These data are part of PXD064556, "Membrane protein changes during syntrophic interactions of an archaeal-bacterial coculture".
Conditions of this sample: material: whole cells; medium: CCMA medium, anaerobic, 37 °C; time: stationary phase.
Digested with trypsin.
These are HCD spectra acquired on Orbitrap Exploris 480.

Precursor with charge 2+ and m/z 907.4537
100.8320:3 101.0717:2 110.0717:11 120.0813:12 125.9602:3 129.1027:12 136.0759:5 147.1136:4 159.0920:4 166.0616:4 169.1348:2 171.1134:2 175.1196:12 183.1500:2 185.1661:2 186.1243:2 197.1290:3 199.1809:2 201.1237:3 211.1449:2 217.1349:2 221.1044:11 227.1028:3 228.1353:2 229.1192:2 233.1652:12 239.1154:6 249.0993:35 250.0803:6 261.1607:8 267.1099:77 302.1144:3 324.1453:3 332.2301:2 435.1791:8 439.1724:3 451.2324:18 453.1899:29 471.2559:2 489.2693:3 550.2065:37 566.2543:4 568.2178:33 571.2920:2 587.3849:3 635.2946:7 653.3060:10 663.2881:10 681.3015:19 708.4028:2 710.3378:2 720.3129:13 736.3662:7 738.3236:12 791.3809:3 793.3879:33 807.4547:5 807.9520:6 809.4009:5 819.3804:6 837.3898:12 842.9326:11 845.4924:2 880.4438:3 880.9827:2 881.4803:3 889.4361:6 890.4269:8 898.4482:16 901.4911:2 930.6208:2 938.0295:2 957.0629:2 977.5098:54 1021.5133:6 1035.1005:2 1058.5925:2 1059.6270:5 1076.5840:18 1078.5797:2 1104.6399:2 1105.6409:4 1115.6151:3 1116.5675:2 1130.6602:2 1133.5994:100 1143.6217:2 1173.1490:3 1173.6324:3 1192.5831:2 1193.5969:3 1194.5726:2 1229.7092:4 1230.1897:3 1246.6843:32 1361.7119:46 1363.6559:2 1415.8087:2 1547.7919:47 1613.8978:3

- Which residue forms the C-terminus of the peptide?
  That is arginine (R).

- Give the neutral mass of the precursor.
  Subtract 1.00728 from the m/z and multiply the result by 2: 1812.893 Da.

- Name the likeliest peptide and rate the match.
  - EHWDIGVALGGLDFER [confident, 99%]

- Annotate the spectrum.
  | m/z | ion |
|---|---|
| 1133.5994 | y11 |
| 267.1099 | b2 |
| 977.5098 | y9 |
| 1547.7919 | y14 |
| 1361.7119 | y13 |
| 550.2065 | b4-18 |
| 249.0993 | b2-18 |
| 568.2178 | b4 |
| 793.3879 | y7 |
| 1246.6843 | y12 |
| 453.1899 | b3 |
| 681.3015 | b5 |
| 451.2324 | y3 |
| 1076.5840 | y10 |
| 898.4482 | precursor-18(2+) |
| 720.3129 | b6-18 |
| 837.3898 | b7 |
| 175.1196 | y1 |
| 120.0813 | immonium F |
| 738.3236 | b6 |
| 110.0717 | immonium H |
| 842.9326 | y15(2+) |
| 663.2881 | b5-18 |
| 653.3060 | a5 |
| 890.4269 | b8-18 |
| 435.1791 | b3-18 |
| 736.3662 | y6 |
| 239.1154 | a2 |
| 819.3804 | b7-18 |
| 1021.5133 | b9 |
| 809.4009 | a7 |
| 159.0920 | immonium W |
| 566.2543 | y4 |
| 302.1144 | WD internal |
| 324.1453 | HW internal |
| 201.1237 | DI-28 internal |
| 439.1724 | HWD internal |
| 1116.5675 | y11-17 |
| 171.1134 | IG internal |
| 228.1353 | GVA internal |
| 229.1192 | DI internal |

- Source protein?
  Serine--tRNA ligase (serS, Q72FH6, Nitratidesulfovibrio vulgaris), residues 138 to 153.

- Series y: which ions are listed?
  y1, y3, y4, y6, y7, y9, y10, y11, y12, y13, y14 and y15.

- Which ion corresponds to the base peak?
  Peak at m/z 1133.5994, assigned y11: the last 11 residues (GVALGGLDFER), charge 1+.

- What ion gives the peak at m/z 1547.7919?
  The ion y14 gives the peak at m/z 1547.7919; it corresponds to the last 14 residues (WDIGVALGGLDFER), charge 1+.